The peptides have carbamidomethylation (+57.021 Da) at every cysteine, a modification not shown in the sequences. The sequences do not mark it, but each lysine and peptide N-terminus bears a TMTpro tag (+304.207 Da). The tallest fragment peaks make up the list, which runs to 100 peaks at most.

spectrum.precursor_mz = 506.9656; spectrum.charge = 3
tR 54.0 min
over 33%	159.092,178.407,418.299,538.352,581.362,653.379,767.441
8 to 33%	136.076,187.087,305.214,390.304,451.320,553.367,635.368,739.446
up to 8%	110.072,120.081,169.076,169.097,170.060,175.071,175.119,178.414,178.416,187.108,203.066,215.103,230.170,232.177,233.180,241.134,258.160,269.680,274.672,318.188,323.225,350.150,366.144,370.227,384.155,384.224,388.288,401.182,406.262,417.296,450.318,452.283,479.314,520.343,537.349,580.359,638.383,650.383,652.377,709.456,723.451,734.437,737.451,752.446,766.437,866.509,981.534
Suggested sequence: LYWVDSK
Confidence: 99%
Elemental formula: C60[13C]14H113N11[15N]4O18
Calculated monoisotopic mass: 1517.8739 Da
Backbone bonds with an ion: 6 of 6
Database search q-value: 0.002
Precursor neutral mass: 1517.875 Da
Fragment ions: immonium Y (136.076) | immonium W (159.092) | int(DS-28) (175.071) | int(VD-28) (187.108) | int(DS) (203.066) | int(VD) (215.103) | y2^2+ (269.680) | whole tag (305.214) | y3-18^2+ (318.188) | int(YW) (350.150) | a1 (390.304) | int(WVD) (401.182) | b1 (418.299) | y1 (451.320) | y2-18 (520.343) | y2 (538.352) | a2 (553.367) | b2 (581.362) | y3-18 (635.368) | y3 (653.379) | y4-18 (734.437) | a3 (739.446) | y4 (752.446) | b3 (767.441) | b4 (866.509) | b5 (981.534)

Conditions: The biological source of the sample is Homo sapiens. Recorded for this sample: strain: HCT116; material: cell lysate; extract: soluble fraction after 48-58 °C heat gradient; multiplexed treatments: water control, O-acetyl-ADP-ribose, ADP-ribose, nicotinamide, NAD, AMP (1 mM each). The peptides result from digestion with trypsin. Instrument = Orbitrap Fusion Lumos; fragmentation = HCD.